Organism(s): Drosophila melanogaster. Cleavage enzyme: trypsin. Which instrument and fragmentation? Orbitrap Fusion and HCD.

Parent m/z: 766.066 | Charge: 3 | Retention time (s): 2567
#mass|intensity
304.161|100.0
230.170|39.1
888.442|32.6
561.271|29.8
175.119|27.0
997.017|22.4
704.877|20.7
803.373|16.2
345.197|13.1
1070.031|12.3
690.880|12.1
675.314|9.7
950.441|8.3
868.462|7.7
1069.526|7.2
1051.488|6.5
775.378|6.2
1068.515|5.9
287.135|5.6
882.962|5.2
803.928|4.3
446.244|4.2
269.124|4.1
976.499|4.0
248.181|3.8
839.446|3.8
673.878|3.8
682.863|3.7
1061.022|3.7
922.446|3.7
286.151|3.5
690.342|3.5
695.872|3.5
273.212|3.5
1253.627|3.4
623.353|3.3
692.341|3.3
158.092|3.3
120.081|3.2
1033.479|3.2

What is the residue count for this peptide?
Residues: 16.

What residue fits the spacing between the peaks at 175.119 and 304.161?
The distance between the peaks is 129.042, which fits the residue mass of glutamate (E), 129.043.

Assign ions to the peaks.
| m/z | ion |
|---|---|
| 175.119 | y1 +R |
| 304.161 | y2 +E |
| 690.342 | y6 |
| 888.442 | y8 +PT |
| 623.353 | y9++ +K[TMT6plex] |
| 673.878 | y10++ +T |
| 868.462 | y13++ +NQF |
| 976.499 | y15++ +TD |
| 345.197 | b1 +[TMT6plex]-D |
| 446.244 | b2 +T |
| 561.271 | b3 +D |
| 675.314 | b4 +N |
| 803.373 | b5 +Q |
| 950.441 | b6 +F |
| 1051.488 | b7 +T |
| 704.877 | b8++ +K[TMT6plex] |
| 803.928 | b10++ +PT |
| 839.446 | b11++ +A |
| 882.962 | b12++ +S |
| 997.017 | b14++ +ID |
| 158.092 | y1-NH3 |
| 286.151 | y2-H2O |
| 287.135 | y2-NH3 |
| 1033.479 | b7-H2O |
| 695.872 | b8-H2O++ |
| 775.378 | a5 |
| 922.446 | a6 |
| 120.081 | immonium F |
| 230.170 | cleaved tag |

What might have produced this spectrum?
[TMT6plex]-DTDNQFTK[TMT6plex]PTASIDER (0.99)

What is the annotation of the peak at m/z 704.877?
m/z 704.877 represents b8++, namely the first 8 residues (DTDNQFTK), charge 2+.

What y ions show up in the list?
y1, y2, y6, y8, y9, y10, y13 and y15.